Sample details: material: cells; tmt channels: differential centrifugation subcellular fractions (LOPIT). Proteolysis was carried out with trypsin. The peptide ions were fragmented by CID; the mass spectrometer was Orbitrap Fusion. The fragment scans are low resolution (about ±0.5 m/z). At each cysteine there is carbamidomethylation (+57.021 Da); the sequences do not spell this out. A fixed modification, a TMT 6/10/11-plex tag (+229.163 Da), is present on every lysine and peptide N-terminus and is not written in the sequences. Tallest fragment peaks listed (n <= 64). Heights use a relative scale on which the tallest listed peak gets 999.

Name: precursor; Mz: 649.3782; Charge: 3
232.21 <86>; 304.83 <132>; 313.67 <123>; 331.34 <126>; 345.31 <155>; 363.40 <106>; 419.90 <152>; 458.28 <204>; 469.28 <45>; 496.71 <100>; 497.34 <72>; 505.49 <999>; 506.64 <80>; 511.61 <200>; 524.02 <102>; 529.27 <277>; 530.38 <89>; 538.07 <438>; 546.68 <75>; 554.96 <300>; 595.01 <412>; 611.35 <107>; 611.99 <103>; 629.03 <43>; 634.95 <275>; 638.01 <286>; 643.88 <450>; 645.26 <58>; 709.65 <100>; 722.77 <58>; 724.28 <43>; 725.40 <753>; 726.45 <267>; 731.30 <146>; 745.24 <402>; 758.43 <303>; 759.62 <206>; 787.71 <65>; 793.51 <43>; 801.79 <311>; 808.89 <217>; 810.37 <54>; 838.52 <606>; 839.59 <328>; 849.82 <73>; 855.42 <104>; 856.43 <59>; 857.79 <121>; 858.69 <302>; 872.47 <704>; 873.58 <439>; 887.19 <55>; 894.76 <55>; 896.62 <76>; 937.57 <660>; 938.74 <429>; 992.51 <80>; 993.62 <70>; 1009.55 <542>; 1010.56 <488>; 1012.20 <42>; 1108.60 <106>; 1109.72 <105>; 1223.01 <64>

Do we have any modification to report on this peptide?
None.

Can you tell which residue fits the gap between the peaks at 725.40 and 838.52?
The observed gap, 113.12, agrees with the residue mass of leucine or isoleucine (L/I), 113.08.

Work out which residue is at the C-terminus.
R, arginine.

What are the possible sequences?
TPTPVLVHNNWIIGR, 0.99

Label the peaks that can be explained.
y2 at 232.21, y3 at 345.31, y4 at 458.28, y6 at 758.43, y7 at 872.47, y8 at 1009.55, y8²⁺ at 505.49, y9 at 1108.60, y9²⁺ at 554.96, y10²⁺ at 611.35, y12²⁺ at 709.65, y14²⁺ at 808.89, b1 at 331.34, b3 at 529.27, b5 at 725.40, b5²⁺ at 363.40, b6 at 838.52, b6²⁺ at 419.90, b7 at 937.57, b7²⁺ at 469.28, b8²⁺ at 538.07, b9²⁺ at 595.01, b11²⁺ at 745.24, b12²⁺ at 801.79, b13²⁺ at 857.79, y7-NH3 at 855.42, y8-NH3 at 992.51, b4²⁺ or y5-H2O²⁺ at 313.67, b3+i at 530.38, b5+i at 726.45, b6+i at 839.59, y7-NH3+i at 856.43, y7+i at 873.58, b7+i at 938.74

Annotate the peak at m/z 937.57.
m/z 937.57 is identified as b7, representing the first 7 residues (TPTPVLV), charge 1+.

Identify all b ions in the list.
b1, b3, b5, b6, b7, b8, b9, b11, b12 and b13.

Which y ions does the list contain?
y2, y3, y4, y6, y7, y8, y9, y10, y12 and y14.